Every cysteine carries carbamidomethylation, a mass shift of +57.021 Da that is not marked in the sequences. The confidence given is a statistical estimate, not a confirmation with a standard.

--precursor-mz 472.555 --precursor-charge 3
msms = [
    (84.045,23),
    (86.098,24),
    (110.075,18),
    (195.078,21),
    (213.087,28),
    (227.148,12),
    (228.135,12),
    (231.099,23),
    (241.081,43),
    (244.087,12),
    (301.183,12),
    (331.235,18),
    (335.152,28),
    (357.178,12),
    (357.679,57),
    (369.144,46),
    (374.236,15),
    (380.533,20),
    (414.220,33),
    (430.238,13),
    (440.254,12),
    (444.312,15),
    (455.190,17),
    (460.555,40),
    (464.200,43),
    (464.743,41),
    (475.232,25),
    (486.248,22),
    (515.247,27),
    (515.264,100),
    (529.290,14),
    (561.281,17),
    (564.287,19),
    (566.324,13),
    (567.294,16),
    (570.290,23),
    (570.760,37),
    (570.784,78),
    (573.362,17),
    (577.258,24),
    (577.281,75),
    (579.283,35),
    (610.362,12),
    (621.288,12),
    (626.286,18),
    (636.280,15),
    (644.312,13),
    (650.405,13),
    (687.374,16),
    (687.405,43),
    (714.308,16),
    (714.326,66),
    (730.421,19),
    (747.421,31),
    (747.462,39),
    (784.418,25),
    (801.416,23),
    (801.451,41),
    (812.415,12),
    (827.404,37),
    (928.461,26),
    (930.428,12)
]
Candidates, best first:
#1 EEQTTLHLECR [almost certain]
PTMs: only the fixed ones | Elemental formula: C57H94N18O22S | Matched intensity: 49% | Source protein: Ectopic P granules protein 5 homolog (EPG5, Q9HCE0) | Protein positions: 1577-1587 | Taxon: Homo sapiens | Order not fixed by the main ion series: none
What each peak is: 84.05 -> imm. E-H2O, 86.10 -> imm. L/I, 231.10 -> a2, 241.08 -> b2-H2O, 335.15 -> y2, 357.68 -> y5^2, 369.14 -> b3-H2O, 414.22 -> y6^2, 464.20 -> y3, 464.74 -> y7^2, 515.26 -> y8^2, 570.29 -> y9-H2O^2, 570.78 -> y9-NH3^2, 577.28 -> y4, 579.28 -> y9^2, 621.29 -> b10^2, 714.33 -> y5, 827.40 -> y6, 928.46 -> y7

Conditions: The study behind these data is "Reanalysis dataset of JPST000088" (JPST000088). Species sampled: Homo sapiens. Digestion of the proteins employed trypsin. Source instrument: TripleTOF 5600.